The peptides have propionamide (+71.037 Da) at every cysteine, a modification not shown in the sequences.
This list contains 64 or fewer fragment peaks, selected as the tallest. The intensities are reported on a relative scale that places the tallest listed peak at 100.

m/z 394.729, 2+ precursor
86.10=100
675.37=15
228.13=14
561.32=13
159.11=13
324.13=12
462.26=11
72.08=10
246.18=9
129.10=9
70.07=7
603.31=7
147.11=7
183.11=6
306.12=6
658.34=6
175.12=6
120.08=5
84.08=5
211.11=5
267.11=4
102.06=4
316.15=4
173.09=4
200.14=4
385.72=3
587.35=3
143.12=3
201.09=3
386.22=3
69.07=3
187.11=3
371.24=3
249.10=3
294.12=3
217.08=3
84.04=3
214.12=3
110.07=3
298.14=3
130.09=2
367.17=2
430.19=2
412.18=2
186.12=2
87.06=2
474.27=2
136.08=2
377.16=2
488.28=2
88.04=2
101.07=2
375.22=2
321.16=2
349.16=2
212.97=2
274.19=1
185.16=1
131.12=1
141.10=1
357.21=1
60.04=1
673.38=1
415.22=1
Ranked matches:
1. INVSEVK (prob. 99%)
Modified residues: none
Chemical formula: C34H61N9O12
Theoretical neutral mass: 787.4440 Da
Matched intensity: 71%
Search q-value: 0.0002
Source protein: ATP-dependent RNA helicase (DDX31, A0AAA9RRF7)
Organism: Bos taurus
Order not shown by the fragments: none
Assigned peaks:
86.10=100 "L/I immonium"
675.37=15 "y6"
228.13=14 "b2"
561.32=13 "y5"
159.11=13 "int VS-28"
324.13=12 "unknown"
462.26=11 "y4"
72.08=10 "V immonium"
246.18=9 "y2"
129.10=9 "y1-18"
70.07=7 "unknown"
603.31=7 "unknown"
147.11=7 "y1"
183.11=6 "unknown"
306.12=6 "unknown"
658.34=6 "y6-17"
175.12=6 "unknown"
120.08=5 "unknown"
84.08=5 "K-17 immonium"
211.11=5 "b2-17"
267.11=4 "unknown"
102.06=4 "E immonium"
316.15=4 "int VSE"
173.09=4 "unknown"
200.14=4 "a2"
385.72=3 "p-18(2+)"
587.35=3 "unknown"
143.12=3 "unknown"
201.09=3 "unknown"
386.22=3 "p-17(2+)"
69.07=3 "unknown"
187.11=3 "int VS"
371.24=3 "unknown"
249.10=3 "unknown"
294.12=3 "unknown"
217.08=3 "int SE"
84.04=3 "E-18 immonium"
214.12=3 "int NV"
110.07=3 "unknown"
298.14=3 "int VSE-18"
130.09=2 "y1-17"
367.17=2 "unknown"
430.19=2 "int NVSE"
412.18=2 "unknown"
186.12=2 "int NV-28"
87.06=2 "N immonium"
474.27=2 "unknown"
136.08=2 "unknown"
377.16=2 "unknown"
488.28=2 "unknown"
88.04=2 "unknown"
101.07=2 "unknown"
375.22=2 "y3"
321.16=2 "unknown"
349.16=2 "unknown"
212.97=2 "unknown"
274.19=1 "unknown"
185.16=1 "unknown"
131.12=1 "unknown"
141.10=1 "unknown"
357.21=1 "y3-18"
60.04=1 "S immonium"
673.38=1 "unknown"
415.22=1 "int VSEV"

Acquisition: The sample is from Bos taurus. Recorded for this sample: strain: German Holstein; material: kidney cortex and medulla; medium: total mixed ration, 15% crude protein. The digestion used trypsin. Instrument for these spectra: Q Exactive HF.